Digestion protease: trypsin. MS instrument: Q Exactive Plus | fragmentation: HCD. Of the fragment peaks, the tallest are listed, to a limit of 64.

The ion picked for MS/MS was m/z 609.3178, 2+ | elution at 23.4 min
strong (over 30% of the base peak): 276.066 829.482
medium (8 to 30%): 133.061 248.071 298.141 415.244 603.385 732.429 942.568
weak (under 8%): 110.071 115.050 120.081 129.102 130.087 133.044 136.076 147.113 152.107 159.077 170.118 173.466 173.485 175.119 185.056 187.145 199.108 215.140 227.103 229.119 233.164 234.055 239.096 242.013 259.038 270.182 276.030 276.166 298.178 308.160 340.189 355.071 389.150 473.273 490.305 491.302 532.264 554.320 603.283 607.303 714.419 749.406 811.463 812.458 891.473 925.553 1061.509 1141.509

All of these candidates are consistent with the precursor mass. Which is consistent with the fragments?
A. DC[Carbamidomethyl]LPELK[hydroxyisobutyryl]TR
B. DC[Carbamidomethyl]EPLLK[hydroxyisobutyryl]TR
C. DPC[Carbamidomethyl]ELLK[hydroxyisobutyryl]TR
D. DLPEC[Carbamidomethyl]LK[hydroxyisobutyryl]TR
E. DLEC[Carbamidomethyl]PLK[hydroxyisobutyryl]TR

DC[Carbamidomethyl]LPELK[hydroxyisobutyryl]TR, labeled A. The b and y ions that match come to 10 for A, 6 for B, 4 for C, 5 for D and 5 for E.

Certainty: 0.90
Peak identities: 175.12 y1; 276.17 y2; 490.31 y3; 603.39 y4; 732.43 y5; 829.48 y6; 415.24 y6^2; 942.57 y7; 276.07 b2; 389.15 b3; 473.27 y3-NH3; 714.42 y5-H2O; 811.46 y6-H2O; 812.46 y6-NH3; 248.07 a2; 199.11 int. PE-CO; 227.10 int. PE; 340.19 int. LPE; 554.32 int. PELK[hydroxyisobutyryl]; 133.04 imm C(cam)